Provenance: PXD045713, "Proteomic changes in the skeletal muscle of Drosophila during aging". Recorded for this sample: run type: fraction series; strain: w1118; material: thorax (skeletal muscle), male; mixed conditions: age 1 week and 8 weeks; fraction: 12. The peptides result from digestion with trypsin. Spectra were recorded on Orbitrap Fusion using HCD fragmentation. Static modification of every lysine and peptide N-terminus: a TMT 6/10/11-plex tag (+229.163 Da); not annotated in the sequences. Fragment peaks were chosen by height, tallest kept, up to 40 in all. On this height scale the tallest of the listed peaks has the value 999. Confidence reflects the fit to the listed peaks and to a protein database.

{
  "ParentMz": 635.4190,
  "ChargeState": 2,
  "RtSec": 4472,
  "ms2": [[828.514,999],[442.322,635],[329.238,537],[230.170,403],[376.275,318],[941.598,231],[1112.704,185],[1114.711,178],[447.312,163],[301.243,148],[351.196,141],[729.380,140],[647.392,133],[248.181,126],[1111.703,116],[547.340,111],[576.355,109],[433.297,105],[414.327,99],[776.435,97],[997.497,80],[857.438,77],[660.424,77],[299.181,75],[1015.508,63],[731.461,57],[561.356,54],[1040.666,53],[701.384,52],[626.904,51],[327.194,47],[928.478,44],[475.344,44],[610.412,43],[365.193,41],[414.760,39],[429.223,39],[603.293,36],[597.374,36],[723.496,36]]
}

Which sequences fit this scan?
{"VIPALNGK": "99%"}

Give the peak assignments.
230.170  intact tag
301.243  a1+
329.238  b1+
376.275  y1+
414.327  a2+
414.760  y6++
433.297  y2+
442.322  b2+
547.340  y3+
610.412  b4+
626.904  parent-NH3++
660.424  y4+
723.496  b5+
731.461  y5+
828.514  y6+
941.598  y7+